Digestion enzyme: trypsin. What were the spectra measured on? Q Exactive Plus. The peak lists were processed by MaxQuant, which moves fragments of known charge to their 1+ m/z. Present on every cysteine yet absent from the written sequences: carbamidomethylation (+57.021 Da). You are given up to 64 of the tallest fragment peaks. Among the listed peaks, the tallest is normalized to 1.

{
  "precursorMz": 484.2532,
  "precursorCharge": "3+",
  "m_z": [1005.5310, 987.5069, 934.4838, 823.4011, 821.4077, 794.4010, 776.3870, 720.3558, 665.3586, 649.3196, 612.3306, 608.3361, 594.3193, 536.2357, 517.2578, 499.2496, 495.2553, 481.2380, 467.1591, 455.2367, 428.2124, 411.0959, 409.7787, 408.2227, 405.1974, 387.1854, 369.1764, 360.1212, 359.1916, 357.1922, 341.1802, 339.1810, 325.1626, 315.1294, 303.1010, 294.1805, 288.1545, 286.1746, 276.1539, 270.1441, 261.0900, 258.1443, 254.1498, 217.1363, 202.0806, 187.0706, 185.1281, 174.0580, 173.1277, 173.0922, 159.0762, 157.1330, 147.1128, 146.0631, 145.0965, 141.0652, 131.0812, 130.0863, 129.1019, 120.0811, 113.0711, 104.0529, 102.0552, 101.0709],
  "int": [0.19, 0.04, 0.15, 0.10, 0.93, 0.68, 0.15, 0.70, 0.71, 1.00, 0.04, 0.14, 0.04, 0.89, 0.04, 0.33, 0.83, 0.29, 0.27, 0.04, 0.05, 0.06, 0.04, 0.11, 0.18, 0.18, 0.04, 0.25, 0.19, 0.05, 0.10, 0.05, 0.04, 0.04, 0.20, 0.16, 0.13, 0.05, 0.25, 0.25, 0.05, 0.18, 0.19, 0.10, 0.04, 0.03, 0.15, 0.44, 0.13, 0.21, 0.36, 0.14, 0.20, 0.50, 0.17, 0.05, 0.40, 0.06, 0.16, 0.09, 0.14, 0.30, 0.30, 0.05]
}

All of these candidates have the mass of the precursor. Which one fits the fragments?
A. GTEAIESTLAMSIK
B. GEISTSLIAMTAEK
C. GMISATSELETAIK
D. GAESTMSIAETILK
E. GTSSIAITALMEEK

It's E: GTSSIAITALMEEK. Per candidate, the matched b and y ions number 2 for A, 4 for B, 1 for C, 1 for D and 12 for E.

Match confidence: 0.99
Peaks accounted for:
ion	m/z
y1	147.1128
y2	276.1539
y3	405.1974
y4	536.2357
y5	649.3196
y5++	325.1626
y6	720.3558
y7	821.4077
y8	934.4838
y9	1005.5310
b2	159.0762
b6	517.2578
y1-H2O	129.1019
y1-NH3	130.0863
y2-H2O	258.1443
y3-H2O	387.1854
y9-H2O	987.5069
y11-H2O++	594.3193
b2-H2O	141.0652
b4-H2O	315.1294
b5-H2O	428.2124
b6-H2O	499.2496
b7-H2O	612.3306
a2	131.0812
internal TA-CO	145.0965
internal IA-CO	157.1330
internal TA	173.0922
internal IA	185.1281
internal ME	261.0900
internal SSI-H2O	270.1441
internal AIT	286.1746
internal SSI	288.1545
internal SSIA	359.1916
immonium E	102.0552
immonium M	104.0529